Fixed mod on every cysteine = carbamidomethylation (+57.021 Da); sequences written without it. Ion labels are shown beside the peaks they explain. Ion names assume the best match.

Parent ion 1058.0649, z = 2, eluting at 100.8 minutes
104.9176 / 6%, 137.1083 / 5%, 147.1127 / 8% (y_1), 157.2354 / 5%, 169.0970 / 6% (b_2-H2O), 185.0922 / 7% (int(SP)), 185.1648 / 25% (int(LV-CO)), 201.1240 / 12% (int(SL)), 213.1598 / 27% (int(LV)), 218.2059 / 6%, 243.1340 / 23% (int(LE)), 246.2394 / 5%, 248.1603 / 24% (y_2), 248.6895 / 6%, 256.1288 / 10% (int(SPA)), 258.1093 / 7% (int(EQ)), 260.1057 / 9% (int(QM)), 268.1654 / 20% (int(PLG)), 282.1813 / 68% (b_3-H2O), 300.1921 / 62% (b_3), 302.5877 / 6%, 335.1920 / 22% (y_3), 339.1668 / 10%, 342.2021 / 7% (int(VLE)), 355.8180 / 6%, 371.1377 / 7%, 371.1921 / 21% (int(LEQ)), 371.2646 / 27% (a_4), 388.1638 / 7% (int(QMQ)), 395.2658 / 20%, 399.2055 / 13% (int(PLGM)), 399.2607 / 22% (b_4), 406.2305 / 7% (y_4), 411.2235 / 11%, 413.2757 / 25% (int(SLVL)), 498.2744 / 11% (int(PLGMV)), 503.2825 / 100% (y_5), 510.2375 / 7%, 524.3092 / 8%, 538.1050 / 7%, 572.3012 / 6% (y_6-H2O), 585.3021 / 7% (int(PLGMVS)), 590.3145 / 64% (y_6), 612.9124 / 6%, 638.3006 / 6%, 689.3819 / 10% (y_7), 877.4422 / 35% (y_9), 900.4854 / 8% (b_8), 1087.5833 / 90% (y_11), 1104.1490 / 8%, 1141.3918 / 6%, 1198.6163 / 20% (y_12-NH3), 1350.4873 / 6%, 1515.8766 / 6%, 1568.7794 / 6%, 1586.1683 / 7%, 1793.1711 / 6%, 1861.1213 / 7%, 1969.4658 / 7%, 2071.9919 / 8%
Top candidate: VSLVLEQMQPLGMVSPASTK - high, 99%
Calculated monoisotopic mass: 2114.1115 Da; Precursor mass error: +1.7 ppm; Matched intensity: 81%; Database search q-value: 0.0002; Protein match: Cingulin (Cgn, P59242); Protein's organism: Mus musculus; Neutral mass: 2114.115 Da; Residues whose order the peaks leave open: V1-L3, L5-M8, P10-L11, G12-M13

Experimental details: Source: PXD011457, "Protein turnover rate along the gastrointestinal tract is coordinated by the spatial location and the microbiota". The biological material was derived from Mus musculus. Recorded for this sample: fraction: SAX fraction pH 11. The protease used was trypsin. Ions fragmented via HCD.